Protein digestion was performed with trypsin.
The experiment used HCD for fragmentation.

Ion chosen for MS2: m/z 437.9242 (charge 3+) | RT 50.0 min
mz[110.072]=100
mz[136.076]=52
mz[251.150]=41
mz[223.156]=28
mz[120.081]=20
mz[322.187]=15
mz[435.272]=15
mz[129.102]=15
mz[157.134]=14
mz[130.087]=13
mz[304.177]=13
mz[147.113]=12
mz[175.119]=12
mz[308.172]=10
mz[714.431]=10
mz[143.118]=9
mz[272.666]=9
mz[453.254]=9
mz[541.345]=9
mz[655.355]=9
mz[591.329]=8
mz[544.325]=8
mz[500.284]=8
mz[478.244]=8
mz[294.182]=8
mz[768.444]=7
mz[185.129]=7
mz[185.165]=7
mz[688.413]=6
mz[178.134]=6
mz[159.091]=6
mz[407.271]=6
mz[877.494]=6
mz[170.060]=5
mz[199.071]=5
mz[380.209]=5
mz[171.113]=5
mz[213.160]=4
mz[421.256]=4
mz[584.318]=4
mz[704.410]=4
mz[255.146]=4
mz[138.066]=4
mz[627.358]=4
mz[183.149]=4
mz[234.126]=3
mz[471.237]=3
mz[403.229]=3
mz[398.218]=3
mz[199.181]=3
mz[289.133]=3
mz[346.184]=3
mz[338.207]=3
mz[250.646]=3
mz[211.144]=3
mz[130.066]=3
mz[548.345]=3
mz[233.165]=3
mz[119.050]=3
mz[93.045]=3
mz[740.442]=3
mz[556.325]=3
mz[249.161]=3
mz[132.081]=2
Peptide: HLALYGIHLFK
Confidence: 99%
Modified residues: none | Theoretical neutral mass: 1310.7499 Da | Bonds covered: 9 of 10
What each peak is: 110.072 = imm(H), 120.081 = imm(F), 129.102 = y1-H2O, 130.087 = y1-NH3, 136.076 = imm(Y), 143.118 = int. GI-CO, 147.113 = y1, 157.134 = int. LA-CO, 171.113 = int. GI, 185.129 = int. LA, 223.156 = a2, 251.150 = b2, 272.666 = y4(2+), 294.182 = y2, 304.177 = b3-H2O, 308.172 = int. GIH, 322.187 = b3, 398.218 = int. HLF, 421.256 = int. GIHL, 435.272 = b4, 453.254 = b8(2+), 471.237 = int. YGIH, 544.325 = y4, 627.358 = a6, 655.355 = b6, 714.431 = y6, 740.442 = a7, 768.444 = b7, 877.494 = y7